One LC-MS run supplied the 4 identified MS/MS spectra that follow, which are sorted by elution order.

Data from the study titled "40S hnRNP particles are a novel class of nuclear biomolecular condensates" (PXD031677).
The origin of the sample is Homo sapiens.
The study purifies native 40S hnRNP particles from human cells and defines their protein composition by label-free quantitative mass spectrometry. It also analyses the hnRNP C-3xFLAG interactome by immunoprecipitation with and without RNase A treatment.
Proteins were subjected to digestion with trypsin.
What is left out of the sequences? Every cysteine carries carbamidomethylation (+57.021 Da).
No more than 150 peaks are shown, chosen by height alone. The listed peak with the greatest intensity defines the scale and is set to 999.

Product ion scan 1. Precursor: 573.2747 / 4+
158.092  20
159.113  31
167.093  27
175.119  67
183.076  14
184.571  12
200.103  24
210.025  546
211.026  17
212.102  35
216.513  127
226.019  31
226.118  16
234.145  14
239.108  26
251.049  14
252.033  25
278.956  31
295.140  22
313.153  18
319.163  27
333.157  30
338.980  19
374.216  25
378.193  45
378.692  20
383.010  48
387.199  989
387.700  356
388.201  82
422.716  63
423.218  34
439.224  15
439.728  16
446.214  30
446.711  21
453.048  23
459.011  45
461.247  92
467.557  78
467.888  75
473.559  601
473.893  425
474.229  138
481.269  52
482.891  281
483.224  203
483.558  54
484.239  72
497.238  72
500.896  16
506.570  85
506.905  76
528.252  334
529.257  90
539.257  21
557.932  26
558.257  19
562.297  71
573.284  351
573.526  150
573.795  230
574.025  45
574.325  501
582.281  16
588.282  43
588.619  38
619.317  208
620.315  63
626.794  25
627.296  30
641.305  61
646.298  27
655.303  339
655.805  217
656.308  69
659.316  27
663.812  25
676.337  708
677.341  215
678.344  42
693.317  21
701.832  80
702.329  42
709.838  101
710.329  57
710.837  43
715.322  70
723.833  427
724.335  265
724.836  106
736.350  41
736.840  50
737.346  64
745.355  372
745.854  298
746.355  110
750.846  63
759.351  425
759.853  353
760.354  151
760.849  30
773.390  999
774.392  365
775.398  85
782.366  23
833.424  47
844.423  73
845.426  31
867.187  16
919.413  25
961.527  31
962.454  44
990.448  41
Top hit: AQRGDHSSREQGHAPGGTSQAR
Chance of being right: 0.99
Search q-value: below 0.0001
Stretches of unproven order: A1-Q2, R3-D5, S7-Q11, Q20-A21
Annotation: y1-NH3 (158.092) | y1 (175.119) | b2-NH3 (183.076) | b2 (200.103) | internal-PGG (212.102) | internal-APG (226.118) | internal-PGGT (313.153) | b6++ (333.157) | y3 (374.216) | y8-H2O++ (378.193) | y8-H2O++ isotope (378.692) | y8++ (387.199) | y8++ isotope (387.700) | y8++ 2nd isotope (388.201) | y9++ (422.716) | y9++ isotope (423.218) | y4 (461.247) | b13+++ (482.891) | b13+++ isotope (483.224) | b13+++ 2nd isotope (483.558) | b14+++ (506.570) | b14+++ isotope (506.905) | b5 (528.252) | b5 isotope (529.257) | b16+++ (557.932) | y5 (562.297) | y17+++ (588.282) | y17+++ isotope (588.619) | y6 (619.317) | y6 isotope (620.315) | b11++ (626.794) | b11++ isotope (627.296) | b12-H2O++ (646.298) | b12++ (655.303) | b12++ isotope (655.805) | b12++ 2nd isotope (656.308) | y7-NH3 (659.316) | y7 (676.337) | y7 isotope (677.341) | y7 2nd isotope (678.344) | b13-NH3++ (715.322) | b13++ (723.833) | b13++ isotope (724.335) | b13++ 2nd isotope (724.836) | b14-NH3++ (750.846) | b14++ (759.351) | b14++ isotope (759.853) | b14++ 2nd isotope (760.354) | b14++ 3rd isotope (760.849) | y8 (773.390) | y8 isotope (774.392) | y8 2nd isotope (775.398) | y9 (844.423) | y9 isotope (845.426)

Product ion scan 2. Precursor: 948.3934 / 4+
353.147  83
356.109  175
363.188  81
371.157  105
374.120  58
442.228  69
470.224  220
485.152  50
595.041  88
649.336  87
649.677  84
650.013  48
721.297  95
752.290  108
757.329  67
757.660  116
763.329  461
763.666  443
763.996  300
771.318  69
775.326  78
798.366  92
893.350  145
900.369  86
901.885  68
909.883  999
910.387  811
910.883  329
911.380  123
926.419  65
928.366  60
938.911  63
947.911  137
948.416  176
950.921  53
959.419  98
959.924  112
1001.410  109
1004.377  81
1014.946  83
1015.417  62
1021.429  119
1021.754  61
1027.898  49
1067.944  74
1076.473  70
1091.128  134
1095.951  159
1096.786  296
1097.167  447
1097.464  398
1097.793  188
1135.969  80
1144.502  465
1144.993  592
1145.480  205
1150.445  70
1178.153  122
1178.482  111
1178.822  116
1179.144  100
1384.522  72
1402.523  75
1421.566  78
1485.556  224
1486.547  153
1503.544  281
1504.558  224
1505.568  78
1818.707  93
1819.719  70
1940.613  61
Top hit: EEDEPEERSGDETPGSEVPGDKAAEEQGDDQDSEK
Chance of being right: 0.90
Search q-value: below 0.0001
Stretches of unproven order: P5-E6, E7-E12, G15-E17, P19-D21, A23-E25, E26-Q27, G28-D29, D30-D32, S33-K35
Annotation: b3-H2O (356.109) | y3 (363.188) | internal-PGSE (371.157) | b3 (374.120) | internal-PGSEV (470.224) | b4-H2O (485.152) | y6 (721.297) | b13++ (752.290) | y22+++ (763.329) | y22+++ isotope (763.666) | y22+++ 2nd isotope (763.996) | y14++ (775.326) | y8 (893.350) | y17++ (909.883) | y17++ isotope (910.387) | y17++ 2nd isotope (910.883) | y17++ 3rd isotope (911.380) | b17-H2O++ (928.366) | y18-NH3++ (950.921) | y18++ (959.419) | y18++ isotope (959.924) | y9-NH3 (1004.377) | y19-H2O++ (1014.946) | y19-NH3++ (1015.417) | y29+++ (1021.429) | y29+++ isotope (1021.754) | y21++ (1095.951) | y31+++ (1096.786) | y22-NH3++ (1135.969) | y22++ (1144.502) | y10 (1150.445) | y33+++ (1178.153) | y33+++ isotope (1178.482) | y33+++ 2nd isotope (1178.822) | b12-H2O (1384.522) | b12 (1402.523) | y13 (1421.566) | b13-H2O (1485.556) | b13-H2O isotope (1486.547) | b13 (1503.544) | b13 isotope (1504.558) | b13 2nd isotope (1505.568)

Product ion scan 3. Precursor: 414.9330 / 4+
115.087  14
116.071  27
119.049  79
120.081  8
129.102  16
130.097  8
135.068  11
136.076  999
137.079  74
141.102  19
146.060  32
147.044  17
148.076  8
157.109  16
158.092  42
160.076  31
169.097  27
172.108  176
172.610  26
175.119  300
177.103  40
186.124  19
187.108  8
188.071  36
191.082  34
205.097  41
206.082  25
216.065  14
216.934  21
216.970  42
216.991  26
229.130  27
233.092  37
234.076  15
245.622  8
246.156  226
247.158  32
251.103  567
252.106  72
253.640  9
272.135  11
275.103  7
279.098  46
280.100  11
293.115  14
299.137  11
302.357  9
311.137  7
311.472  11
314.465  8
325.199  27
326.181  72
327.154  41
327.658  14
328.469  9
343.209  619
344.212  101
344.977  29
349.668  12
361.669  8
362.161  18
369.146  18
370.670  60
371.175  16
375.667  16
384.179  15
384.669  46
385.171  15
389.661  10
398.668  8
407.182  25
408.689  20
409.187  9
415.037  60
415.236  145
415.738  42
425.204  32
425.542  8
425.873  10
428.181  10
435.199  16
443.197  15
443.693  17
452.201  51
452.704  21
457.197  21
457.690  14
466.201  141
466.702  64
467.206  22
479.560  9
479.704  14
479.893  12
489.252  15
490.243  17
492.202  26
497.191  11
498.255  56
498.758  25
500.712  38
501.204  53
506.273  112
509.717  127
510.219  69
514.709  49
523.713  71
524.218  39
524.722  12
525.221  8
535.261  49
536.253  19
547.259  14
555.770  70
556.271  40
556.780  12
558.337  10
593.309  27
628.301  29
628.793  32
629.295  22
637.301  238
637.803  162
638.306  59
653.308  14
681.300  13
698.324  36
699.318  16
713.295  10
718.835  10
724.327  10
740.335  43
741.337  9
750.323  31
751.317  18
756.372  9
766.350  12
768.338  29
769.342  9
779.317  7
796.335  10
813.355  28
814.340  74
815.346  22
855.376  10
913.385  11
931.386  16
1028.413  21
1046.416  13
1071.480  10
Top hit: VM[+15.9949]YTQYEDESFTK
Chance of being right: 0.85
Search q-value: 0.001
Stretches of unproven order: M2-Q5, E9-K13
Annotation: y2-NH3++ (116.071) | imm(F) (120.081) | y1-H2O (129.102) | imm(Y) (136.076) | imm(Y) isotope (137.079) | y8-H2O++ (500.712) | y8-NH3++ (501.204) | y8++ (509.717) | y8++ isotope (510.219) | y12++ (779.317) | y7 (855.376) | b7-H2O (913.385) | b7 (931.386) | b8-H2O (1028.413) | b8 (1046.416)

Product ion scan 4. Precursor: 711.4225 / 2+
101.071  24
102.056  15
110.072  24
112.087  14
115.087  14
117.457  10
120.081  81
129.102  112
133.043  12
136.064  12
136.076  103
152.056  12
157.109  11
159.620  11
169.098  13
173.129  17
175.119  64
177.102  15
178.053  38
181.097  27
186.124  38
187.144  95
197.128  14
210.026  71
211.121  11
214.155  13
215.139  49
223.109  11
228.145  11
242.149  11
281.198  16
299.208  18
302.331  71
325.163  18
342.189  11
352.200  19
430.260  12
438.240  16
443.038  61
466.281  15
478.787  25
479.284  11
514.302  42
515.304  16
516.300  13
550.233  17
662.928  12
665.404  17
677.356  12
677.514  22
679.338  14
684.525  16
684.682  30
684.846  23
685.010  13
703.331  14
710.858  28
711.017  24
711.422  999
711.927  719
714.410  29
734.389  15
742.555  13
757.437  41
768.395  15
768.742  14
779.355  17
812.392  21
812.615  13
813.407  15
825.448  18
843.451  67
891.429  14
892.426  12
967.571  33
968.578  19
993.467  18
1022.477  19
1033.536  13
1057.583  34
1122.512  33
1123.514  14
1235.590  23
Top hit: ARNLPLPPPPPPR
Chance of being right: 0.99
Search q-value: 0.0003
Stretches of unproven order: A1-R2, P5-L6
Annotation: imm(R-NH3) (112.087) | y1-H2O (157.109) | y1 (175.119) | b2-NH3 (211.121) | b2 (228.145) | b3-NH3 (325.163) | b3 (342.189) | y3-NH3 (352.200) | b8++ (430.260) | b4-NH3 (438.240) | y4 (466.281) | b9++ (478.787) | b9++ isotope (479.284) | b6 (665.404) | precursor++ (711.422) | precursor++ isotope (711.927) | y7 (757.437) | y9 (967.571) | y9 isotope (968.578)